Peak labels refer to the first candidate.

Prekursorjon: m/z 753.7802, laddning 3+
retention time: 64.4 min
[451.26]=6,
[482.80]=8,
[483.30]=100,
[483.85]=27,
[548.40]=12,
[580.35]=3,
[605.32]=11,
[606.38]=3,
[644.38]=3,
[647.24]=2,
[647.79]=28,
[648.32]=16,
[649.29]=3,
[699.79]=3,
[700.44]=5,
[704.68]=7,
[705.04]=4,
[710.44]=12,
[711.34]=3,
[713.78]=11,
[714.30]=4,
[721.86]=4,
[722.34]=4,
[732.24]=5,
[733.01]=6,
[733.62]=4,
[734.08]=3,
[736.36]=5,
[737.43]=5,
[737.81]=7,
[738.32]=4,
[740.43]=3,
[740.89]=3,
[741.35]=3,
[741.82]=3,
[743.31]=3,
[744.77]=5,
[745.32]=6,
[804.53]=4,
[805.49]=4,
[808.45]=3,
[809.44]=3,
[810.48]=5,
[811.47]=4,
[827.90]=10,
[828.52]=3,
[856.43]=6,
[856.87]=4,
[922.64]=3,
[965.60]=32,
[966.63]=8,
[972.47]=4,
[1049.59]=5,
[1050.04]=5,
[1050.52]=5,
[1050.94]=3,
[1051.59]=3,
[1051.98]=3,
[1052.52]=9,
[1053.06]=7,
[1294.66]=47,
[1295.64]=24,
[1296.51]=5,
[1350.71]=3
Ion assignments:
451.26  y1
483.30  b3++
548.40  y2
580.35  b5++
605.32  y3
606.38  y3 iso1
644.38  b6++
647.79  y9++
827.90  b9++
856.43  b10++
965.60  b3
966.63  b3 iso1
972.47  y6
1294.66  y9
1295.64  y9 iso1
Putative IDs:
#1 [TMTpro]-LK[TMTpro]DPPQGYFGPK[TMTpro], secure
Mods: a TMTpro tag on the N-terminus, a TMTpro tag on K2 and a TMTpro tag on K12; Molecular formula: C88[13C]21H170N18[15N]6O26; Calculated monoisotopic mass: 2258.3245 Da; Error: -2.5 ppm; Cleavages seen: 6 of 11; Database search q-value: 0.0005; Protein's organism: Homo sapiens; Observed mass: 2258.319 Da; Residues the ladder does not order: L1-D3, G7-F9

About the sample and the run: The sample analysed here came from Homo sapiens. Experimental condition: strain: Ramos; material: cells; extract: streptavidin enrichment of probe-labelled proteins (protein-directed ABPP); method: TMT multiplex, MS3, Orbitrap; multiplexed conditions: DMSO or competitors FWG-1A, FWG-1B, FWG-2A, FWG-2B (50 µM, 3 h) followed by alkyne probes FWG-3A, FWG-3B, FWG-4A, FWG-4B (10 µM, 1 h); fraction: 10. Digestion protease: trypsin. Fragment ions were generated by CID. Expect fragment mass errors of up to 0.5 m/z.